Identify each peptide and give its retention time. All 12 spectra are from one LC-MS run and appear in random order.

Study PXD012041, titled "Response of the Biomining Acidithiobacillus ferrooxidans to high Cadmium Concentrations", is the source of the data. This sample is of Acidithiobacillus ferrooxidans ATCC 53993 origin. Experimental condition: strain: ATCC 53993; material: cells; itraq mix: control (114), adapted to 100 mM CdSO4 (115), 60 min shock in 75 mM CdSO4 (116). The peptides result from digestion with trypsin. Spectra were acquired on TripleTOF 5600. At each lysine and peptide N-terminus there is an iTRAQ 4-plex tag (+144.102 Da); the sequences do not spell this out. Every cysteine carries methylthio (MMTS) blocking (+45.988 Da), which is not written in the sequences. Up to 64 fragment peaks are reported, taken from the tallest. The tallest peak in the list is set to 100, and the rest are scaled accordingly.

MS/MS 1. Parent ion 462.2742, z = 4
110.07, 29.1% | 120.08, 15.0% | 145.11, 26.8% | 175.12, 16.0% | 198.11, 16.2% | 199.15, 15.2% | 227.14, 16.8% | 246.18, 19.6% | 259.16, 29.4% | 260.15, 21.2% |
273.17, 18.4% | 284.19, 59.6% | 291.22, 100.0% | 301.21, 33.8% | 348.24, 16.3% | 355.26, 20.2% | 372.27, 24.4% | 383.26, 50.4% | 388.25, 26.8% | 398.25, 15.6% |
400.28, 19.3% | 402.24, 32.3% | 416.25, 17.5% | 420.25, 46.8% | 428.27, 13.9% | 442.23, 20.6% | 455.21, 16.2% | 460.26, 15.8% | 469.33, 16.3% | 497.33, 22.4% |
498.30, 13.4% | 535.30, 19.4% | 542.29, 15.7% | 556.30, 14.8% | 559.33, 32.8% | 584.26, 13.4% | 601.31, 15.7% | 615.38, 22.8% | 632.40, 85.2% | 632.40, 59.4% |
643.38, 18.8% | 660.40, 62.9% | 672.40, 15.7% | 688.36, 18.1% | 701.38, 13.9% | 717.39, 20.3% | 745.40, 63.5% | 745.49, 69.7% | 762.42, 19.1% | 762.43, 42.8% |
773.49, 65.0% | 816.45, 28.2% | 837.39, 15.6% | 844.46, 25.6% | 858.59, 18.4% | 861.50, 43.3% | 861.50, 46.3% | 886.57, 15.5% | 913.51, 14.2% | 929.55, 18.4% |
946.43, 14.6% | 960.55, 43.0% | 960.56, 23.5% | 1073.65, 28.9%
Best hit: RVPYLLVVGEREK
Reliability: confident
Also possible: none close
Peaks accounted for: 145.11: tag ion | 291.22: y1 | 301.21: b1 | 383.26: b2-NH3 | 400.28: b2 | 402.24: y2-H2O | 420.25: y2 | 469.33: a3 | 497.33: b3 | 559.33: y3-NH3 | 632.40: a4 | 643.38: b4-NH3 | 660.40: b4 | 688.36: y4-NH3 | 745.40: y5-NH3 | 745.49: a5 | 762.42: y5 | 773.49: b5 | 844.46: y6-NH3 | 861.50: y6 | 886.57: b6 | 960.56: y7 | 1073.65: y8
RT: 83.7 min

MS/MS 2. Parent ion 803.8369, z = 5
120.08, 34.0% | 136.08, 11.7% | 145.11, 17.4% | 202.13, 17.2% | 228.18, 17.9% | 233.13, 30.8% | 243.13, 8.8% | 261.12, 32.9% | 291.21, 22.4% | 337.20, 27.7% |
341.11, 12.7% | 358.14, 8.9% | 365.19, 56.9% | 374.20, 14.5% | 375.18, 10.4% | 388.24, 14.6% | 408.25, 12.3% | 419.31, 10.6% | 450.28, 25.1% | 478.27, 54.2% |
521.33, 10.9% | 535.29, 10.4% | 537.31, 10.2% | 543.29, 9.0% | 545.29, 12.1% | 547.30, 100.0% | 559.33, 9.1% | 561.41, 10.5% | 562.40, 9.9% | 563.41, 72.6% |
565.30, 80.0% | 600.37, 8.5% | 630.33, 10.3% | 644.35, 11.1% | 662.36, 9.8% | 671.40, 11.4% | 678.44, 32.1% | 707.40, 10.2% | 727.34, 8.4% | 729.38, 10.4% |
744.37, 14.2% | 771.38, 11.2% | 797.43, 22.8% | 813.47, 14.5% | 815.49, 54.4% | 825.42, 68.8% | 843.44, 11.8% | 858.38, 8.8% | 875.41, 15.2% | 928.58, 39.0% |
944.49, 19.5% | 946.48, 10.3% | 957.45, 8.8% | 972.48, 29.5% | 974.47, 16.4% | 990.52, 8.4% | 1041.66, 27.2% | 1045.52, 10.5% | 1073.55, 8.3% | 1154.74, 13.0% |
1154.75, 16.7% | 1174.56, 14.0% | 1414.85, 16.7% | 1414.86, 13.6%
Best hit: GYLSPYFVNNQDKMVAELENPYILLHDKK
Reliability: confident
Also possible: none close
Peaks accounted for: 120.08: imm F | 136.08: imm Y | 145.11: tag ion | 202.13: b1 | 233.13: internal PY-CO | 261.12: internal PY | 291.21: y1 | 337.20: a2 | 365.19: b2 | 374.20: internal PYI | 408.25: y4++ | 450.28: a3 | 478.27: b3 | 521.33: y6++ | 537.31: a4 | 547.30: b4-H2O | 563.41: y2 | 565.30: b4 | 600.37: internal PYILL | 630.33: internal NQDK | 644.35: b5-H2O | 662.36: b5 | 678.44: y3 | 797.43: a6 | 815.49: y4 | 825.42: b6 | 928.58: y5 | 944.49: a7 | 972.48: b7 | 1041.66: y6 | 1154.75: y7 | 1414.86: y9
RT: 148.2 min

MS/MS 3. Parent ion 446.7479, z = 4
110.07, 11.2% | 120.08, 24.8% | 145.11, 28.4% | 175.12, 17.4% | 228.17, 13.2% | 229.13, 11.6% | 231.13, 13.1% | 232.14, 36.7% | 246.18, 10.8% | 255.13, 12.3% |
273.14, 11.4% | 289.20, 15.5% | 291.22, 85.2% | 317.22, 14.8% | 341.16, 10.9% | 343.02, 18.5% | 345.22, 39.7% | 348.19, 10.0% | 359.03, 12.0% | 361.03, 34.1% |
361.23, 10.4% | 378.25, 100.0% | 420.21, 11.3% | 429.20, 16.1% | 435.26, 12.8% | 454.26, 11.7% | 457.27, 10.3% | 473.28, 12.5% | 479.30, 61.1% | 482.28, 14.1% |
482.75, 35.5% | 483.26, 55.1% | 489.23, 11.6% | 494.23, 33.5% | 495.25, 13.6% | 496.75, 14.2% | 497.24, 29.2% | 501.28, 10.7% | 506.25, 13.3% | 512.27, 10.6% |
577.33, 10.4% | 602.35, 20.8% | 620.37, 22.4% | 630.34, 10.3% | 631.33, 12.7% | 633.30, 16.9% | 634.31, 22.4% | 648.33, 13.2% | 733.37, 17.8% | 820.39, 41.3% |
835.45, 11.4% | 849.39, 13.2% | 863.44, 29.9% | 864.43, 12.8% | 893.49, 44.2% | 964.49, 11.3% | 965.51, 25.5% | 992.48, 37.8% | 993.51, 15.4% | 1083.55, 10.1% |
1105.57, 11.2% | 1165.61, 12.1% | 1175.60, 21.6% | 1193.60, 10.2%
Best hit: SFDRVNEISITSK
Reliability: confident
Also possible: none close
Peaks accounted for: 120.08: imm F | 145.11: tag ion | 232.14: b1 | 291.22: y1 | 361.23: y2-NH3 | 378.25: y2 | 479.30: y3 | 494.23: b3 | 496.75: b7++ | 633.30: b4-NH3 | 835.45: a6 | 863.44: b6 | 992.48: b7 | 1105.57: b8 | 1175.60: b9-NH3
RT: 73.7 min

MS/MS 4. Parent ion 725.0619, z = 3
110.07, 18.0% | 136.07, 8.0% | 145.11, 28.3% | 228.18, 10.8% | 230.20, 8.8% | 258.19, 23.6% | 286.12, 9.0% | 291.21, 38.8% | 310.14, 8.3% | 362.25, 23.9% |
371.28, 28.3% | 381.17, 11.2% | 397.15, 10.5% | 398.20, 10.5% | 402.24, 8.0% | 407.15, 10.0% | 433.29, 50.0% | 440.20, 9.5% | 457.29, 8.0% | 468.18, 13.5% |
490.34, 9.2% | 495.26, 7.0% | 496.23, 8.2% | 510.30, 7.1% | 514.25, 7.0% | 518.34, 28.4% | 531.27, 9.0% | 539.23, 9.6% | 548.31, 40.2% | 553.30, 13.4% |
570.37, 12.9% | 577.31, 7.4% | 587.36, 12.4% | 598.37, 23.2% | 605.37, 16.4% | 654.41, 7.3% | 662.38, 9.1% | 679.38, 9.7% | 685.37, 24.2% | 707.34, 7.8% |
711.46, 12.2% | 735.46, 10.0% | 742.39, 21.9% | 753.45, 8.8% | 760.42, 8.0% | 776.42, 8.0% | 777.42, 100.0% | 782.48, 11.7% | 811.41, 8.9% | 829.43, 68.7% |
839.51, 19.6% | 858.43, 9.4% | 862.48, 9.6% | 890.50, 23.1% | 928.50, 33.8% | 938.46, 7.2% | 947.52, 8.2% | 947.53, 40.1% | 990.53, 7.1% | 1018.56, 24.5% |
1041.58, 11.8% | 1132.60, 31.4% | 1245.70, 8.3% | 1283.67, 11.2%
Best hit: ILFSGDLGANLVSGHDAAK
Reliability: confident
Also possible: none close
Peaks accounted for: 110.07: imm H | 145.11: tag ion | 230.20: a1 | 258.19: b1 | 291.21: y1 | 362.25: y2 | 371.28: b2 | 407.15: internal FSGD | 433.29: y3 | 518.34: b3 | 548.31: y4 | 605.37: b4 | 685.37: y5 | 742.39: y6 | 777.42: b6 | 811.41: y7-H2O | 829.43: y7 | 890.50: b7 | 928.50: y8 | 947.53: b8 | 1018.56: b9 | 1041.58: y9 | 1132.60: b10 | 1245.70: b11 | 1283.67: y12
RT: 117.3 min

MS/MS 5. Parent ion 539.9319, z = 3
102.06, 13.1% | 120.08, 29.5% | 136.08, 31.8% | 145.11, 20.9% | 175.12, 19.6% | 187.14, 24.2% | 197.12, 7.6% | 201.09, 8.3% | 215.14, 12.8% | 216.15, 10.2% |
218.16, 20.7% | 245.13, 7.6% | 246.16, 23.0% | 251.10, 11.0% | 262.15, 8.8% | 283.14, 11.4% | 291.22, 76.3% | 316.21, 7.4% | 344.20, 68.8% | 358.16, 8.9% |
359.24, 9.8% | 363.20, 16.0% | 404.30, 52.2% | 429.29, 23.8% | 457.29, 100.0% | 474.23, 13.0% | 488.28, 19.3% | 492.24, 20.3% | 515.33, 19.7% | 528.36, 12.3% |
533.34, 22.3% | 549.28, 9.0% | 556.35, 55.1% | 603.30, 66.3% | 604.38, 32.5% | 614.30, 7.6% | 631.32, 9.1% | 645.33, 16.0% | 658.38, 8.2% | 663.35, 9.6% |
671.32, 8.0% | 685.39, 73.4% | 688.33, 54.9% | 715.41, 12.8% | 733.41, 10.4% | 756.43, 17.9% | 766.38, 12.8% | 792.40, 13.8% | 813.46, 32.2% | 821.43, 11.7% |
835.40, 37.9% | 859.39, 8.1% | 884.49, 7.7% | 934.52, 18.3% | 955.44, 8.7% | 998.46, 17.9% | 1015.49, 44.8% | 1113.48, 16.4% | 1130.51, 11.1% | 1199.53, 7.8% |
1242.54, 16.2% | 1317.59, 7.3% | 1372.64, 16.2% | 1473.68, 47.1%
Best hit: TLEDYFGRETSR
Reliability: confident
Also possible: none close
Peaks accounted for: 120.08: imm F | 136.08: imm Y | 145.11: tag ion | 175.12: y1 | 218.16: a1 | 245.13: y2-NH3 | 246.16: b1 | 262.15: y2 | 359.24: b2 | 363.20: y3 | 474.23: y4-H2O | 488.28: b3 | 492.24: y4 | 603.30: b4 | 631.32: y5-NH3 | 688.33: y6-NH3 | 766.38: b5 | 835.40: y7-NH3 | 998.46: y8-NH3 | 1015.49: y8 | 1113.48: y9-NH3 | 1130.51: y9 | 1242.54: y10-NH3 | 1372.64: y11
RT: 75.2 min

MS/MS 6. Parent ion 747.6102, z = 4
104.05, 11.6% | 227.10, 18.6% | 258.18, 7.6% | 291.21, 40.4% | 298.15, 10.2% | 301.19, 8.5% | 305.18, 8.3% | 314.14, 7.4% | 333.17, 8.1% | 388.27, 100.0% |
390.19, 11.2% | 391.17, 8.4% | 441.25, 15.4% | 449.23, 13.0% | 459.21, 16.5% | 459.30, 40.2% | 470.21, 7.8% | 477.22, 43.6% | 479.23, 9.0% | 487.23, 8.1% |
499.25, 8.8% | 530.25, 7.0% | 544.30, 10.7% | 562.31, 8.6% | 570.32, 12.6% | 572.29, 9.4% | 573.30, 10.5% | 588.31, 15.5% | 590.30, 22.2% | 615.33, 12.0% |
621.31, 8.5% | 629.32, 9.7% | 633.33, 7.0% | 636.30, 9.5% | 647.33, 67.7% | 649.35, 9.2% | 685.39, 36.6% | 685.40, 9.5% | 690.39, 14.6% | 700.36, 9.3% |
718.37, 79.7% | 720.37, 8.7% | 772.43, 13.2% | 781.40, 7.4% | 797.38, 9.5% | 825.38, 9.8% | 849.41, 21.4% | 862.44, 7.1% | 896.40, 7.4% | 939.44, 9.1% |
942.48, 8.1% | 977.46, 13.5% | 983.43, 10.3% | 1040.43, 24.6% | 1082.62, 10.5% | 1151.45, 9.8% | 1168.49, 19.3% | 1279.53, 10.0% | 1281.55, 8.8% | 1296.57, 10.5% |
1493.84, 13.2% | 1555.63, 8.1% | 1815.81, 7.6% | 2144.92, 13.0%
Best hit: GMGSLGAMQQGSADRYFQDASPEAPK
Reliability: confident
Also possible: none close
Peaks accounted for: 104.05: imm M | 291.21: y1 | 305.18: a2 | 314.14: internal QQG | 333.17: b2 | 388.27: y2 | 390.19: b3 | 459.21: b4-H2O | 459.30: y3 | 477.22: b4 | 562.31: a5 | 572.29: b5-H2O | 590.30: b5 | 629.32: b6-H2O | 647.33: b6 | 685.40: y5 | 700.36: b7-H2O | 718.37: b7 | 772.43: y6 | 849.41: b8 | 977.46: b9 | 2144.92: b19
RT: 96.5 min

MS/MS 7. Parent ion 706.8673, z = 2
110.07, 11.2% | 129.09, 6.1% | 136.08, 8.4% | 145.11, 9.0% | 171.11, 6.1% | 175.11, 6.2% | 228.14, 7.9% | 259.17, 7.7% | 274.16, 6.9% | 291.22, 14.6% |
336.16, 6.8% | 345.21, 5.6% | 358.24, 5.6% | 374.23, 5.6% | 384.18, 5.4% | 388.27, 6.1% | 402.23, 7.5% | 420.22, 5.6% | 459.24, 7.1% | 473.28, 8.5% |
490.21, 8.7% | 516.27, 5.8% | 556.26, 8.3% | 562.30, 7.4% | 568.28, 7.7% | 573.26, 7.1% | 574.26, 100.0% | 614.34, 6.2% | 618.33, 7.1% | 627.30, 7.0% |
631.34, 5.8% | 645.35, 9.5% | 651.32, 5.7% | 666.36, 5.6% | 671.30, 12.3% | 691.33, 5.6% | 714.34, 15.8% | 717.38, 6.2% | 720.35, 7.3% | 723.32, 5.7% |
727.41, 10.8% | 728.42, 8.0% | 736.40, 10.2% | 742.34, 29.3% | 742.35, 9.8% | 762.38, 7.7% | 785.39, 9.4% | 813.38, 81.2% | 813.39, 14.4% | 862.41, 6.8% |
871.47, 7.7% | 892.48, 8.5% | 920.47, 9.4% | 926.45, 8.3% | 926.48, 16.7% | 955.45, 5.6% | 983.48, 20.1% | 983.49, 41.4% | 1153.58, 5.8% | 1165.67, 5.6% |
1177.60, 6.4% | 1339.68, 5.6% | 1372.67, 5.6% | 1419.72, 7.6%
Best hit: EGAGDPAALGLGAAV
Reliability: confident
Also possible: none close
Peaks accounted for: 145.11: tag ion | 459.24: b4 | 556.26: b5-H2O | 574.26: b5 | 742.34: b7 | 785.39: a8 | 813.38: b8 | 926.48: b9 | 983.49: b10 | 1153.58: b12
RT: 100.2 min

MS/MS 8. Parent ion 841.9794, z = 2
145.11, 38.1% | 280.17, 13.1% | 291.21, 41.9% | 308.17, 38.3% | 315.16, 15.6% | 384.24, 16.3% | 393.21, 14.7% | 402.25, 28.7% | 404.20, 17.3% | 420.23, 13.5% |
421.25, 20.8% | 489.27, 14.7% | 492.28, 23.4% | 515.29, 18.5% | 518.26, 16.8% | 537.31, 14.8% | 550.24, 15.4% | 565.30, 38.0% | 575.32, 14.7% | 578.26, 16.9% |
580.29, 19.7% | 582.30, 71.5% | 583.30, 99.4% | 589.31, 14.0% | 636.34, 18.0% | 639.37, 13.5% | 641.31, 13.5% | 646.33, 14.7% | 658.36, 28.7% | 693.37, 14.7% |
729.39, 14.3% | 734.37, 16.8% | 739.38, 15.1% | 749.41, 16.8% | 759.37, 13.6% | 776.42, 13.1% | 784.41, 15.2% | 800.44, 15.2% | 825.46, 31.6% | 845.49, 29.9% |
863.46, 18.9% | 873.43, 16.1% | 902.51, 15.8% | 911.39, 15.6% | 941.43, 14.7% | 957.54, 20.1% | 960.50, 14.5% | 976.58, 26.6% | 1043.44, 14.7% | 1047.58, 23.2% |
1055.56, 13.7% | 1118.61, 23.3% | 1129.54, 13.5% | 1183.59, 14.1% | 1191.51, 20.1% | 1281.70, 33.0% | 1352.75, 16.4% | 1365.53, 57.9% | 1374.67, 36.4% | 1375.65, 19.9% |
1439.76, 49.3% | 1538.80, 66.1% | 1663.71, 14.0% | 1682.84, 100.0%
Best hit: VSAYAALNANYLLR
Reliability: fairly confident
Also possible: none close
Peaks accounted for: 145.11: tag ion | 384.24: b3-H2O | 402.25: b3 | 636.34: b5 | 863.46: y7 | 976.58: y8 | 1047.58: y9 | 1118.61: y10 | 1281.70: y11 | 1352.75: y12 | 1439.76: y13
RT: 120.2 min

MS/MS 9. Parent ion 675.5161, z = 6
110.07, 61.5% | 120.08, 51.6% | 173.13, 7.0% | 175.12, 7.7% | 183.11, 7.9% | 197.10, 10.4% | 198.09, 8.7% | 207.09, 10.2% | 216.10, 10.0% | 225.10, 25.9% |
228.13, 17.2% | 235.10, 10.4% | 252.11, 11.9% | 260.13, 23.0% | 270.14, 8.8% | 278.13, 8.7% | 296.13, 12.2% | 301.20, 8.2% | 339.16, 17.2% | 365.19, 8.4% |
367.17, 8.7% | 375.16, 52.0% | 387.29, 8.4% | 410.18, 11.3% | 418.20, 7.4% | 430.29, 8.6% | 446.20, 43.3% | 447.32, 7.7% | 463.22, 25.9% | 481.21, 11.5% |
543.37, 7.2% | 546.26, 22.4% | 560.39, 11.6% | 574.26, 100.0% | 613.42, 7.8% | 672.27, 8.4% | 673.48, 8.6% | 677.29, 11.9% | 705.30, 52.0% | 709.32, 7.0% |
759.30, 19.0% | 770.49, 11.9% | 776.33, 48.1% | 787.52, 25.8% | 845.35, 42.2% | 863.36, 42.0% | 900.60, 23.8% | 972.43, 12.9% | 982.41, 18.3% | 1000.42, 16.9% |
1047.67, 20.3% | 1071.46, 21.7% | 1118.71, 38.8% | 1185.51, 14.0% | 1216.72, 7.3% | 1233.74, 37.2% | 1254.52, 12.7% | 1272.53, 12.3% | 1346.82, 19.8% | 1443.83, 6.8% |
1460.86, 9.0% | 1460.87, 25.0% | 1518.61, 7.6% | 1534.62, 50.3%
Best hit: DDAQMASHANSFDFILNTVAASHNLDAFLNLLKR
Reliability: confident
Also possible: none close
Peaks accounted for: 110.07: imm H | 120.08: imm F | 175.12: y1 | 197.10: internal SH-CO | 207.09: internal SH-H2O | 216.10: internal NT | 225.10: internal SH | 228.13: internal LN | 252.11: internal HN | 296.13: internal ASH | 365.19: internal HNL | 367.17: internal ASHA | 375.16: b2 | 410.18: internal SHAN | 418.20: a3 | 430.29: y2-NH3 | 446.20: b3 | 447.32: y2 | 543.37: y3-NH3 | 546.26: a4 | 560.39: y3 | 574.26: b4 | 673.48: y4 | 705.30: b5 | 759.30: b6-NH3 | 770.49: y5-NH3 | 776.33: b6 | 787.52: y5 | 845.35: b7-H2O | 863.36: b7 | 900.60: y6 | 972.43: a8 | 982.41: b8-H2O | 1000.42: b8 | 1047.67: y7 | 1071.46: b9 | 1118.71: y8 | 1185.51: b10 | 1216.72: y9-NH3 | 1233.74: y9 | 1254.52: b11-H2O | 1272.53: b11 | 1346.82: y10 | 1443.83: y11-NH3 | 1460.87: y11 | 1534.62: b13
RT: 188.2 min

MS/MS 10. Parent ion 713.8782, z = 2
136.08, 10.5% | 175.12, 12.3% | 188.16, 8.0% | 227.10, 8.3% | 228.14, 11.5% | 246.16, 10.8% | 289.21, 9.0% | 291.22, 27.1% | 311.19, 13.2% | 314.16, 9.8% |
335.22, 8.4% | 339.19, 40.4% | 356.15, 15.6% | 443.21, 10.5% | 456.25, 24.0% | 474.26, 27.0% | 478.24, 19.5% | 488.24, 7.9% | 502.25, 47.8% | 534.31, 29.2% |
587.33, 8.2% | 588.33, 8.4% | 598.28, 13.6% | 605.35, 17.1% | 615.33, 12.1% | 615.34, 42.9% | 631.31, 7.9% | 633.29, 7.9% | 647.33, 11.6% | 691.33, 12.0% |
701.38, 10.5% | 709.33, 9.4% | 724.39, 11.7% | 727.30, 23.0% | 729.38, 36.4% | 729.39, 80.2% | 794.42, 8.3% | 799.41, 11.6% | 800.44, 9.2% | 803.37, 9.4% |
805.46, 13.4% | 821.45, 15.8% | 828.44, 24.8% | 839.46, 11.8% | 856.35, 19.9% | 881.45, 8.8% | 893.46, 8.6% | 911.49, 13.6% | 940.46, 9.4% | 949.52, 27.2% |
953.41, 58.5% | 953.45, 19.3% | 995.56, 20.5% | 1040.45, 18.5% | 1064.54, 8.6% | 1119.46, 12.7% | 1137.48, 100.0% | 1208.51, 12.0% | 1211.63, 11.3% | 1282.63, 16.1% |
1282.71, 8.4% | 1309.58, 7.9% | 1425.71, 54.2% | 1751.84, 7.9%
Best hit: AFDGSSIAGWK
Reliability: confident
Also possible: none close
Peaks accounted for: 291.22: y1 | 335.22: a2 | 478.24: b3 | 534.31: y3 | 588.33: y4-NH3 | 605.35: y4 | 691.33: b6-H2O | 709.33: b6 | 805.46: y6 | 893.46: b8 | 949.52: y8 | 1064.54: y9 | 1211.63: y10
Another precursor seems to contribute: GHYLNVTAPSPEEMYER, charge 3, m/z 713.01; its peaks: 339.19: b2 | 727.30: y5 | 828.44: b6 | 1137.48: y9 | 1309.58: y11
RT: 86.6 min

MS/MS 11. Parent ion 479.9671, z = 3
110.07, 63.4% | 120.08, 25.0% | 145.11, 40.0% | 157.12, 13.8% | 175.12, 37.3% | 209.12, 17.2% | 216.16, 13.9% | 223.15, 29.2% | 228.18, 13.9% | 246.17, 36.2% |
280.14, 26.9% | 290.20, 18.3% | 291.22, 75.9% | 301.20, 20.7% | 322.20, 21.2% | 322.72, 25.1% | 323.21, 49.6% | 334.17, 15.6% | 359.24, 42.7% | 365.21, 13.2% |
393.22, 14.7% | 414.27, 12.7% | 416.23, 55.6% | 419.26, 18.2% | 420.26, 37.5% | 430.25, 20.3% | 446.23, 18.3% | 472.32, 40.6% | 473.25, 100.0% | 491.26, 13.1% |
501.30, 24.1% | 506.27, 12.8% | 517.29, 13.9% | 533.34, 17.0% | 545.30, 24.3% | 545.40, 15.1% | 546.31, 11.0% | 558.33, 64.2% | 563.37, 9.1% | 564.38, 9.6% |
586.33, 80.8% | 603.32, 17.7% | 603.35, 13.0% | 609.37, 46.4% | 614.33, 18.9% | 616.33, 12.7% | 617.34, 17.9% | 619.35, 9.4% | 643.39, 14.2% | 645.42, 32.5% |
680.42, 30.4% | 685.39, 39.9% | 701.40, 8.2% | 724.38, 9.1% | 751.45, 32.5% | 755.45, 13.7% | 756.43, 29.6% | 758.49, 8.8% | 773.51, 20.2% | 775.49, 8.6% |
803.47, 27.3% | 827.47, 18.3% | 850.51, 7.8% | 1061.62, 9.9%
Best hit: KIDLFLEK
Reliability: confident
Also possible: none close
Peaks accounted for: 120.08: imm F | 291.22: y1 | 323.21: b3++ | 420.26: y2 | 533.34: y3 | 645.42: b3 | 680.42: y4 | 758.49: b4 | 775.49: y5-H2O
RT: 89.6 min

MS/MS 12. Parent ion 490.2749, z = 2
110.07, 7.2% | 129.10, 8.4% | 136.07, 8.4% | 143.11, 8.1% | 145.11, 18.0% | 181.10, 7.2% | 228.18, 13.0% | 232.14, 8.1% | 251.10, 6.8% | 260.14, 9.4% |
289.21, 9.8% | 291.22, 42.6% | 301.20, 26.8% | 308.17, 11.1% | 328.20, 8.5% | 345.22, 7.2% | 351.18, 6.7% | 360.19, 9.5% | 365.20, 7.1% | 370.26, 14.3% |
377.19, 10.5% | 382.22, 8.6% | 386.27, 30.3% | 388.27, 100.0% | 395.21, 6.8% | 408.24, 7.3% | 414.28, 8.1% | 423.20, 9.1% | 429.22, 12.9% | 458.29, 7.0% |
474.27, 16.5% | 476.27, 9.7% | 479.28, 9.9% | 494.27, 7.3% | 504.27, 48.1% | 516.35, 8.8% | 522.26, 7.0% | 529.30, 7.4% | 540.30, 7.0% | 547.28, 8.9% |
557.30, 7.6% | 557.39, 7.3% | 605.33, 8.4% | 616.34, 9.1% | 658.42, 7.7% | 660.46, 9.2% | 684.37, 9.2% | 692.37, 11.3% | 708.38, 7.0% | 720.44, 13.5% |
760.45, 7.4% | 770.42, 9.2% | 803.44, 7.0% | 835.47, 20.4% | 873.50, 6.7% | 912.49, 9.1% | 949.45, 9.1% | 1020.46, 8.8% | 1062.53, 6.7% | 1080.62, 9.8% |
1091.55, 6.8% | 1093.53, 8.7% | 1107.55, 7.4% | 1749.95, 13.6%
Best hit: DYVLGLR
Reliability: fairly confident
Also possible: none close
Peaks accounted for: 136.07: imm Y | 232.14: a1 | 260.14: b1 | 328.20: y3-NH3 | 345.22: y3 | 395.21: a2 | 423.20: b2 | 494.27: a3 | 504.27: b3-H2O | 522.26: b3 | 557.39: y5 | 692.37: b5 | 720.44: y6
RT: 73.1 min